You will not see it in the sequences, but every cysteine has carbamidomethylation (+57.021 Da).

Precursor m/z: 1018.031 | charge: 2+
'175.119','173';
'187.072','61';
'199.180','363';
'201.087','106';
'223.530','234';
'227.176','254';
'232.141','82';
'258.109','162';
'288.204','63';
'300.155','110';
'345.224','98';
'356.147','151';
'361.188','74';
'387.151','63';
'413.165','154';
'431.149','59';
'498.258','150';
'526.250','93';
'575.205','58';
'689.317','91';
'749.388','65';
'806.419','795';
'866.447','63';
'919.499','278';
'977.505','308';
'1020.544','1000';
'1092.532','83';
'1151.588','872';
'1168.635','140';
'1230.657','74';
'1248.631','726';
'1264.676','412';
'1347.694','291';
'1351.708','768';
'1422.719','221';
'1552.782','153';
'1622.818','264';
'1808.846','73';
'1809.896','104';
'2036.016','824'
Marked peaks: 175.119: y1; 232.141: y2; 345.224: y3; 749.388: y7; 806.419: y8; 919.499: y9; 1020.544: y10; 1151.588: y11; 1264.676: y12; 1351.708: y13; 1622.818: y16; 227.176: b2; 199.180: a2; 187.072: int GE; 201.087: int EA; 258.109: int GEA; 300.155: int IGE; 387.151: int GEAE
Sequences that fit: {"LIGEAEASLMTLGGFAEIGR": 0.99}
PTMs: none
Calculated monoisotopic mass: 2034.0456 Da
Share of listed intensity explained: 59%
Bonds covered: 12 of 19
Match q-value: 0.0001
Taxon: Nitrososphaera viennensis
Residues the ladder does not order: G3-E4, A5-A7, G14-E17

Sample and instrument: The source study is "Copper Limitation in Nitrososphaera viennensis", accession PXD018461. Origin (species): Nitrososphaera viennensis EN76. The enzyme used for digestion was trypsin. Instrument = Q Exactive Plus. The software merged each recognised isotope cluster into one peak at charge 1.